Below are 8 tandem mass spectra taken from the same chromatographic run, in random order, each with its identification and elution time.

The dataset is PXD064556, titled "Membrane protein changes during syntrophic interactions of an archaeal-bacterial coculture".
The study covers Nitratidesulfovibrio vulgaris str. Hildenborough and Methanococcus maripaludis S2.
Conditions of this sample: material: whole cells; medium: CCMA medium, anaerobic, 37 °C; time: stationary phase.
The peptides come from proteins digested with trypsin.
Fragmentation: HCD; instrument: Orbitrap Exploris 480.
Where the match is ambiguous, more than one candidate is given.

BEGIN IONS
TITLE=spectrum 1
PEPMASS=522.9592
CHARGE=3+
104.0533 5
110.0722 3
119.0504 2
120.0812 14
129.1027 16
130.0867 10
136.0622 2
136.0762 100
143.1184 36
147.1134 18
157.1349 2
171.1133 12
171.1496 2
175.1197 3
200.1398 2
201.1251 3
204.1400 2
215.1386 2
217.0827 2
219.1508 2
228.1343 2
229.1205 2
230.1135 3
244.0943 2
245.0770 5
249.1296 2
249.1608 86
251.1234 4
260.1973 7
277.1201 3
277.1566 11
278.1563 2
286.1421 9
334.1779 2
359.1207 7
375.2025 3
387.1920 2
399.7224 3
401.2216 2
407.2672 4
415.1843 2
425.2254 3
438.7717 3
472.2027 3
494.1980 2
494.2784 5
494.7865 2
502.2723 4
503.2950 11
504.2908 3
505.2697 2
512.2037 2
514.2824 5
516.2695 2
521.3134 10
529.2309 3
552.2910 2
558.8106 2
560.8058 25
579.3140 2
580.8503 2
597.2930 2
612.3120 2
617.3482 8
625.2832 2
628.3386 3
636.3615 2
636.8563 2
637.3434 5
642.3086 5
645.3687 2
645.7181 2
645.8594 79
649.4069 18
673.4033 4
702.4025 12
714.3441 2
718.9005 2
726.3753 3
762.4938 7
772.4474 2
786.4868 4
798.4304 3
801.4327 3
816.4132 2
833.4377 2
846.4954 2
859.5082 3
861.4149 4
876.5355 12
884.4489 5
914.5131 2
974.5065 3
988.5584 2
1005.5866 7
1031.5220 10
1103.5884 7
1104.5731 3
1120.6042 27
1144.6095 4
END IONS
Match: YIGIDENIKNFLK, probability 99%
Labelled peaks:
136.0762,imm(Y)
249.1608,a2+
645.8594,y11++
143.1184,int(IG-CO)
1120.6042,y9+
560.8058,y9++
147.1134,y1+
649.4069,y5+
129.1027,y1-H2O+
120.0812,imm(F)
702.4025,y12++
876.5355,y7+
171.1133,int(IG)
277.1566,b2+
503.2950,y8++
130.0867,y1-NH3+
521.3134,y4+
286.1421,int(GID)
617.3482,y10++
1005.5866,y8+
762.4938,y6+
359.1207,int(DEN)
1103.5884,y9-NH3+
260.1973,y2+
637.3434,y11-NH3++
245.0770,int(DE)
407.2672,y3+
375.2025,int(NFL)
504.2908,y4-NH3+
438.7717,y7++
859.5082,y7-NH3+
201.1251,int(ID-CO)
552.2910,y9-NH3++
636.8563,y11-H2O++
334.1779,b3+
988.5584,y8-NH3+
244.0943,int(EN)
217.0827,int(DE-CO)
415.1843,int(GIDE)
229.1205,int(ID)
204.1400,y3++
200.1398,int(NI-CO)
228.1343,int(NI)
RT: 34.1 min

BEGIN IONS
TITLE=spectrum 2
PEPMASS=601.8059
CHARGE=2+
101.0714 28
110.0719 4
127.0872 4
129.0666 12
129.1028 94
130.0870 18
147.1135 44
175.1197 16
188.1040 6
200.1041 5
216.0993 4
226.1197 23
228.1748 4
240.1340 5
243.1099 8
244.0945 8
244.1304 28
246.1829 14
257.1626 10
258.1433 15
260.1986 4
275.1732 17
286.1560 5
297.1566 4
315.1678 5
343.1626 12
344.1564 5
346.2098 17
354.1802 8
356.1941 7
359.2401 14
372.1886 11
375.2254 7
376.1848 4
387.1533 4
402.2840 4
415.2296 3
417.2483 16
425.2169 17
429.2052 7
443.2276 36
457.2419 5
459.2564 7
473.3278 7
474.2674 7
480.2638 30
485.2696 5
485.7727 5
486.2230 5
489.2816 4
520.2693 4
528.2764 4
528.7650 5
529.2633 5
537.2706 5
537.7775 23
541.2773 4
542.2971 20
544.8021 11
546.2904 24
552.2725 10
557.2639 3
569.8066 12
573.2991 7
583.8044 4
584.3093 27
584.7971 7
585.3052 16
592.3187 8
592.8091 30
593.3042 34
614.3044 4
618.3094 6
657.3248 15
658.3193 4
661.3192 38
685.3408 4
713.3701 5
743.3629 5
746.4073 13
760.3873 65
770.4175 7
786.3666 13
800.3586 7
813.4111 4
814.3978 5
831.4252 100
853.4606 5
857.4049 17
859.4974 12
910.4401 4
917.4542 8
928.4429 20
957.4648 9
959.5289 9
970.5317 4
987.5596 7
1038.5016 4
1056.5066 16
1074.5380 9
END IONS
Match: GADKAVDEAAQK, probability 99%
Labelled peaks:
831.4252,y8+
129.1028,y1-H2O+
760.3873,y7+
147.1135,y1+
661.3192,y6+
443.2276,b5+
480.2638,y9++
101.0714,a2+
244.1304,int(DK)
546.2904,y5+
537.7775,y10++
542.2971,b6+
928.4429,b10+
130.0870,y1-NH3+
346.2098,y3+
857.4049,b9+
275.1732,y2+
425.2169,b5-H2O+
417.2483,y4+
1056.5066,b11+
258.1433,y2-NH3+
657.3248,b7+
786.3666,b8+
129.0666,b2+
372.1886,b4+
257.1626,y2-H2O+
959.5289,y9+
244.0945,b3+
354.1802,b4-H2O+
429.2052,b9++
573.2991,y11++
315.1678,int(ADK)
529.2633,y5-NH3+
200.1041,int(AQ)
814.3978,y8-NH3+
743.3629,y7-NH3+
216.0993,a3+
387.1533,int(DEAA)
910.4401,b10-H2O+
528.2764,y5-H2O+
813.4111,y8-H2O+
415.2296,a5+
RT: 7.5 min

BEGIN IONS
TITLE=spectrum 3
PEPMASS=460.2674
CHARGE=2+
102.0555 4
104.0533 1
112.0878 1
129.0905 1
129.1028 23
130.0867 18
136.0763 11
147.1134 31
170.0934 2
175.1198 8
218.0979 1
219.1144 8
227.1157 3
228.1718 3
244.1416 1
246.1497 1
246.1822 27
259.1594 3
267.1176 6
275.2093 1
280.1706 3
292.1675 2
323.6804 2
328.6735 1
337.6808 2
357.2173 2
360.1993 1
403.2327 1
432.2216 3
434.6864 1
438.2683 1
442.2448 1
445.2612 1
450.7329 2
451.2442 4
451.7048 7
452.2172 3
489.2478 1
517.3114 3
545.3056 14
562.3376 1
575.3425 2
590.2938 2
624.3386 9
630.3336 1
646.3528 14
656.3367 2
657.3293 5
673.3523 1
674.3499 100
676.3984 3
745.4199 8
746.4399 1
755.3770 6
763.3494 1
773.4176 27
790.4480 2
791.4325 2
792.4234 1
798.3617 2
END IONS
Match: SRTSLEVK, probability 99%
Labelled peaks:
674.3499,b6+
147.1134,y1+
246.1822,y2+
773.4176,b7+
129.1028,y1-H2O+
130.0867,y1-NH3+
545.3056,b5+
646.3528,a6+
745.4199,a7+
657.3293,b6-NH3+
102.0555,imm(E)
517.3114,a5+
228.1718,y2-H2O+
432.2216,b4+
227.1157,b2-NH3+
337.6808,b6++
357.2173,y3-H2O+
575.3425,y5+
656.3367,b6-H2O+
112.0878,imm(R-NH3)
328.6735,b6-H2O++
244.1416,b2+
RT: 8.4 min

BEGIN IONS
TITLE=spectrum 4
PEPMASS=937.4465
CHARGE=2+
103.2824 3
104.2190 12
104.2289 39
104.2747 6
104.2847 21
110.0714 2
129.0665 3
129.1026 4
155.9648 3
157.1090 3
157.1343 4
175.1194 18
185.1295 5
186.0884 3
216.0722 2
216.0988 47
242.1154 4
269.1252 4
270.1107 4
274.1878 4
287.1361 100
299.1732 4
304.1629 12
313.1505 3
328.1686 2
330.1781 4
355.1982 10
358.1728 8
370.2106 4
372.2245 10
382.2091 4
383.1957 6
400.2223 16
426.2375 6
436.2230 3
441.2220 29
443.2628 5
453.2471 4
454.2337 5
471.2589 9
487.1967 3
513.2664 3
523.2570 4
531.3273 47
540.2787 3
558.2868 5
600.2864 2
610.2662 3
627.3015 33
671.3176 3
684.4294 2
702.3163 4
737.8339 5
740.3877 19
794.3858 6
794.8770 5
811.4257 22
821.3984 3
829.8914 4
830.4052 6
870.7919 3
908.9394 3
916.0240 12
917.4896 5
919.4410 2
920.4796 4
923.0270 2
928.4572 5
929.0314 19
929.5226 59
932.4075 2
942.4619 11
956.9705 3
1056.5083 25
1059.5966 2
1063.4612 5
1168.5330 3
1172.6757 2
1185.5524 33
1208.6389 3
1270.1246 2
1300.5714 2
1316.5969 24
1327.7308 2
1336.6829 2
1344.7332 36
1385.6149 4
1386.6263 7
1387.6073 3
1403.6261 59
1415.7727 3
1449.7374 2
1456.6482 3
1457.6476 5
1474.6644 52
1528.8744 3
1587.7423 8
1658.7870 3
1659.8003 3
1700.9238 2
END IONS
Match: TNALASMENMALWHER, probability 99%
Labelled peaks:
287.1361,b3+
1403.6261,y11+
1474.6644,y12+
216.0988,b2+
627.3015,y4+
1185.5524,y9+
441.2220,y3+
1056.5083,y8+
1316.5969,y10+
811.4257,y6+
740.3877,y5+
175.1194,y1+
400.2223,b4+
304.1629,y2+
942.4619,y7+
372.2245,a4+
471.2589,b5+
1587.7423,y13+
383.1957,b4-NH3+
454.2337,b5-NH3+
737.8339,y12++
443.2628,a5+
1457.6476,y12-NH3+
1063.4612,b10+
185.1295,int(AL)
558.2868,b6+
702.3163,y11++
453.2471,b5-H2O+
370.2106,int(NALA)
269.1252,b3-H2O+
382.2091,b4-H2O+
829.8914,y14++
299.1732,int(NAL)
157.1343,int(AL-CO)
1385.6149,y11-H2O+
270.1107,b3-NH3+
540.2787,b6-H2O+
186.0884,int(NA)
1659.8003,y14+ iso1
671.3176,b7-H2O+
1168.5330,y9-NH3+
157.1090,y1-H2O+
1658.7870,y14+
1456.6482,y12-H2O+
110.0714,imm(H)
Further peaks fit a co-eluting peptide: RVLGIQGFSTLGDALTAR [z=2] - y5+ 531.3273, b10+ 1059.5966, y12+ 1208.6389, y13+ 1336.6829, b13+ 1344.7332, b14+ 1415.7727
RT: 35.1 min

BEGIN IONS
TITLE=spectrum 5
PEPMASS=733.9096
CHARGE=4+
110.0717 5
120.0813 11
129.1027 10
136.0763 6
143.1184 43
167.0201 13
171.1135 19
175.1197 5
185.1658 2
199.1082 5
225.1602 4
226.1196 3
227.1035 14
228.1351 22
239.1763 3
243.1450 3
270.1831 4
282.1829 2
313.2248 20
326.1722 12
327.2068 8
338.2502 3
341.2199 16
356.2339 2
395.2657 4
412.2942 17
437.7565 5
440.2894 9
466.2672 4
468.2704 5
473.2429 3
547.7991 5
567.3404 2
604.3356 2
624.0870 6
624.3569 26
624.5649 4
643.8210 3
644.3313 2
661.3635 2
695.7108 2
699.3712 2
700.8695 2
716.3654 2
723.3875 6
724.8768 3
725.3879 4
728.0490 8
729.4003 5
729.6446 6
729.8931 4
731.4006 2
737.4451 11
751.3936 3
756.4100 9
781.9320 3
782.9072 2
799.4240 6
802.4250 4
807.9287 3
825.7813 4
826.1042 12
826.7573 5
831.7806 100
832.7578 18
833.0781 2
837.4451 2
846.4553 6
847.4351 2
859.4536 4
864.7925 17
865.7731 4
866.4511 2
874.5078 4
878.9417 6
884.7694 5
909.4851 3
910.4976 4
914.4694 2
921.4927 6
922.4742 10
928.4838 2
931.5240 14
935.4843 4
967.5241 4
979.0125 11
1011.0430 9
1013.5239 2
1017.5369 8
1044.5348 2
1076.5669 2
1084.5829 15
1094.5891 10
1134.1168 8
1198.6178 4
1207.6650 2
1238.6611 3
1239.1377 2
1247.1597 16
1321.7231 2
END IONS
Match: GLGLVPEVFSNKELQNLYGHIGVGHVR, probability 90%
Labelled peaks:
831.7806,y22+++
143.1184,a2+
624.3569,y6+
228.1351,b3+
313.2248,a4+
171.1135,b2+
412.2942,a5+
864.7925,y23+++
341.2199,b4+
1247.1597,y22++
1084.5829,y19++
931.5240,y9+
227.1035,int(PE)
326.1722,int(VPE)
737.4451,y7+
120.0813,imm(F)
1094.5891,y10+
1011.0430,y18++
440.2894,b5+
756.4100,y20+++
327.2068,int(IGVG)
1134.1168,y20++
136.0763,imm(Y)
729.6446,precursor-NH3++++
921.4927,y25+++
723.3875,y19+++
846.4553,y15++
799.4240,y21+++
110.0717,imm(H)
547.7991,y10++
437.7565,y8++
468.2704,y4+
175.1197,y1+
729.4003,precursor-H2O++++
199.1082,int(PE-CO)
270.1831,int(GLV)
729.8931,precursor-NH3++++ iso1
874.5078,y8+
910.4976,y16++
725.3879,y13++
967.5241,y17++
466.2672,y9++
781.9320,y14++
473.2429,int(PEVF)
243.1450,int(NK)
567.3404,y5+
604.3356,y11++
1321.7231,y12+
661.3635,y12++
837.4451,y15-H2O++
1207.6650,y11+
RT: 39.1 min

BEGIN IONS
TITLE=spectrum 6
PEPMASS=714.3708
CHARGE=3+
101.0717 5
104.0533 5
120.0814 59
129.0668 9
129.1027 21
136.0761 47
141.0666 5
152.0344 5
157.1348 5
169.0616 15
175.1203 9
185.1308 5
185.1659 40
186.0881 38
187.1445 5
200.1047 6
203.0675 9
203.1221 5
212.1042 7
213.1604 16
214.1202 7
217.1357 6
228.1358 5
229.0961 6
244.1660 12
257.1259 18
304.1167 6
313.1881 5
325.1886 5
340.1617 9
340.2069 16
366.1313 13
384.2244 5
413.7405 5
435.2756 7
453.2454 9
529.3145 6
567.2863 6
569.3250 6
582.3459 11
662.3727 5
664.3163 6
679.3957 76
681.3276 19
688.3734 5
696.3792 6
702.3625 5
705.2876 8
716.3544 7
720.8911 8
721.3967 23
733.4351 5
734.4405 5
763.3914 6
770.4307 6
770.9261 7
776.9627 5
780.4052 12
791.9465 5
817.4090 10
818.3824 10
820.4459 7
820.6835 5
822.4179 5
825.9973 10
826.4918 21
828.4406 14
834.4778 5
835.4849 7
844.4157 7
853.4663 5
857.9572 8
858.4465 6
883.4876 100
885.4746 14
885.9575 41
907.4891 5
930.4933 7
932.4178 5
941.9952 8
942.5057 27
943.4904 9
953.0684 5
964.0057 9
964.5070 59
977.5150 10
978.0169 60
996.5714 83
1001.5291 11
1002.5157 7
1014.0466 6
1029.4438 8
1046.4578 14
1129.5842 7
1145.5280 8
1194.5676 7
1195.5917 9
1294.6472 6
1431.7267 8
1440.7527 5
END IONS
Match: SDYPNQINNVLGFPFIFR, probability 99%
Labelled peaks:
883.4876,y7+
996.5714,y8+
679.3957,y5+
120.0814,imm(F)
136.0761,imm(Y)
1046.4578,b9+
366.1313,b3+
582.3459,y4+
175.1203,y1+
340.1617,int(PNQ)
453.2454,int(PNQI)
203.0675,b2+
705.2876,b6+
1145.5280,b10+
1029.4438,b9-NH3+
435.2756,y3+
932.4178,b8+
101.0717,imm(Q)
413.7405,y6++
662.3727,y11++
384.2244,int(NVLG)
RT: 52.0 min

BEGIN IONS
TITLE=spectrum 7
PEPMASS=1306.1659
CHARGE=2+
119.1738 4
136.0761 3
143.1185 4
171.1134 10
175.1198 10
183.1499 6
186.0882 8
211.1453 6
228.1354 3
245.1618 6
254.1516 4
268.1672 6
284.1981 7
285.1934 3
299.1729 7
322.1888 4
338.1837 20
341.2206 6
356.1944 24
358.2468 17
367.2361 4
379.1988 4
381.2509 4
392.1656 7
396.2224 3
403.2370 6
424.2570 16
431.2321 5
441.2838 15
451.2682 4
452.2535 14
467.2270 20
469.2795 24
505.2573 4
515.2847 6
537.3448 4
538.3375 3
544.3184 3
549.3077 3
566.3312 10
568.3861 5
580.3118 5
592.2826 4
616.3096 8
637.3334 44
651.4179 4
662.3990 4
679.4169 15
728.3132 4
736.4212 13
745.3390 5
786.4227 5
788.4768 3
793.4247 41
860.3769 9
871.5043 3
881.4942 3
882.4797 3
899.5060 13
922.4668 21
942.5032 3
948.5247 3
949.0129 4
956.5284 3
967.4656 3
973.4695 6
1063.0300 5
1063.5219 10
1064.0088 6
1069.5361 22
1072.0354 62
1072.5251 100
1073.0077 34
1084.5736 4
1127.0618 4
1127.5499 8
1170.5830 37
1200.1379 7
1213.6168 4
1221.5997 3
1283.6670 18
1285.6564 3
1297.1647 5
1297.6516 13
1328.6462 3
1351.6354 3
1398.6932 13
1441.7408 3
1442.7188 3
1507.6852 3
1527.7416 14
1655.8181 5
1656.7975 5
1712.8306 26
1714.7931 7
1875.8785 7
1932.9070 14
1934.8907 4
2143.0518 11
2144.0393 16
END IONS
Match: IGLGQPLGYGQEDITFEGVGIEYR, probability 99%
Labelled peaks:
1072.0354,y19++
637.3334,y5+
793.4247,y7+
1170.5830,y10+
1712.8306,y15+
356.1944,int(GLGQ)
469.2795,b5+
1069.5361,y9+
922.4668,y8+
467.2270,y3+
338.1837,y2+
1283.6670,y11+
2144.0393,y19+ iso1
679.4169,b7+
441.2838,a5+
452.2535,b5-NH3+
1932.9070,y17+
1527.7416,y13+
899.5060,b9+
1398.6932,y12+
1297.6516,precursor-NH3++
2143.0518,y19+
566.3312,b6+
1063.5219,y19-NH3++
175.1198,y1+
171.1134,b2+
1127.5499,y20-NH3++
186.0882,int(GQ)
616.3096,int(PLGYGQ)
299.1729,int(LGQ)
284.1981,b3+
268.1672,int(PLG)
211.1453,int(PL)
183.1499,int(PL-CO)
341.2206,b4+
431.2321,int(PLGY)
1063.0300,y19-H2O++
1297.1647,precursor-H2O++
580.3118,y4+
651.4179,a7+
1084.5736,b11+
143.1185,a2+
1213.6168,b12+
451.2682,b5-H2O+
549.3077,b6-NH3+
136.0761,imm(Y)
881.4942,b9-H2O+
882.4797,b9-NH3+
1328.6462,b13+
871.5043,a9+
1441.7408,b14+
956.5284,b10+
538.3375,a6+
228.1354,int(GLG)
RT: 41.6 min

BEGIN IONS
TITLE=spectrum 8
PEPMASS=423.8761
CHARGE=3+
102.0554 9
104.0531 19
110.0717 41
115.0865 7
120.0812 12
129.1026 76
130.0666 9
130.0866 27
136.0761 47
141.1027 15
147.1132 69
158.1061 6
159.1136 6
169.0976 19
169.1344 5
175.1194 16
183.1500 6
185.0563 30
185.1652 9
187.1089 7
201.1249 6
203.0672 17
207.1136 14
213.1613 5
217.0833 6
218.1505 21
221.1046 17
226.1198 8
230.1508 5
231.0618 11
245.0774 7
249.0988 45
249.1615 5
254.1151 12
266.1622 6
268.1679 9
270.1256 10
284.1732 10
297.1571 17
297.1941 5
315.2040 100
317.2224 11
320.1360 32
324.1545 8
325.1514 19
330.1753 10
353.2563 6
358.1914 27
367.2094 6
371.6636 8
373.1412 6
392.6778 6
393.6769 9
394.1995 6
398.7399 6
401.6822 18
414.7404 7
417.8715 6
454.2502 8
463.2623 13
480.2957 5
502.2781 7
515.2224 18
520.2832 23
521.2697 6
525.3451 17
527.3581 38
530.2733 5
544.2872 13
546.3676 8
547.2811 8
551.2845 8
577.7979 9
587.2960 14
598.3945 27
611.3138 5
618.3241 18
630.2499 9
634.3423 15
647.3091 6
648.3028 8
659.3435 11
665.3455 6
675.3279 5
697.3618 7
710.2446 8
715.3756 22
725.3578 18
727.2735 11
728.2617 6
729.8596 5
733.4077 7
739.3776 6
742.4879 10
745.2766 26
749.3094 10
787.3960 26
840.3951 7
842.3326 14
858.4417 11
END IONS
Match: DDNERDPLPAK, probability 99%
Labelled peaks:
315.2040,y3+
129.1026,y1-H2O+
147.1132,y1+
130.0866,y1-NH3+
745.2766,b6+
520.2832,y9++
218.1505,y2+
515.2224,int(DNER)
203.0672,a2+
525.3451,y5+
842.3326,b7+
463.2623,y8++
231.0618,b2+
727.2735,b6-H2O+
577.7979,y10++
630.2499,b5+
102.0554,imm(E)
454.2502,y8-H2O++
398.7399,y7++
728.2617,b6-NH3+
417.8715,precursor-H2O+++
158.1061,y3++
201.1249,y2-NH3+
373.1412,b6++
297.1941,y3-H2O+
Further peaks fit a co-eluting peptide: KTHLIMPYHK [z=3] - b2+ 230.1508, y2+ 284.1732, b3+ 367.2094, b4+ 480.2957, y4+ 544.2872, y5+ 675.3279
RT: 11.1 min